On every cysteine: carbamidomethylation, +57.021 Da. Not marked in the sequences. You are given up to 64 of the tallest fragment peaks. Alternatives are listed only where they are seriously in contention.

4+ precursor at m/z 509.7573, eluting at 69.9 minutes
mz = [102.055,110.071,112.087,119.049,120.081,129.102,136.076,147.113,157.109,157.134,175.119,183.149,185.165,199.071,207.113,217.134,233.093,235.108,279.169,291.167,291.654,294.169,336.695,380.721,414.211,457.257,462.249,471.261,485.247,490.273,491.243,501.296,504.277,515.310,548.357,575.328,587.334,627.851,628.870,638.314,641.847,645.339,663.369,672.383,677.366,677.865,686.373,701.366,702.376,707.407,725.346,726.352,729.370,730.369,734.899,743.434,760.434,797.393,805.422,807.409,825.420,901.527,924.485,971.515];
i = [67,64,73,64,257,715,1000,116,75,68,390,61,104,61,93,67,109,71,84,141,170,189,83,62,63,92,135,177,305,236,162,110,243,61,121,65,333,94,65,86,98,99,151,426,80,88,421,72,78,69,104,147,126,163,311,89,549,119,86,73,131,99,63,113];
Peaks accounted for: y1 175.119 | y3 462.249 | y4 575.328 | y5 672.383 | y5²⁺ 336.695 | y7 901.527 | y8²⁺ 515.310 | y10²⁺ 628.870 | y1-H2O 157.109 | imm(E) 102.055 | imm(R-NH3) 112.087 | imm(Y) 136.076
First choice: YNEDEELNKTKPLWTR, probability 0.90
Mods: none
Formula: C90H138N24O30
Theoretical neutral mass: 2035.0011 Da
Share of listed intensity explained: 25%
Bonds covered: 7 of 15
Source protein: Histidine kinase/HSP90-like ATPase domain-containing protein (DPMN_094843, A0A9D4L5F0)
Observed mass: 2035.000 Da
Residues whose order the peaks leave open: Y1-E6, L7-N8, T10-K11, W14-T15

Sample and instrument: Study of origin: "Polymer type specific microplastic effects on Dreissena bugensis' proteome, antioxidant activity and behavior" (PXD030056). organism=Dreissena rostriformis bugensis. Experimental condition: material: digestive gland. Protease for the digest: trypsin. What were the spectra measured on? Q Exactive HF-X.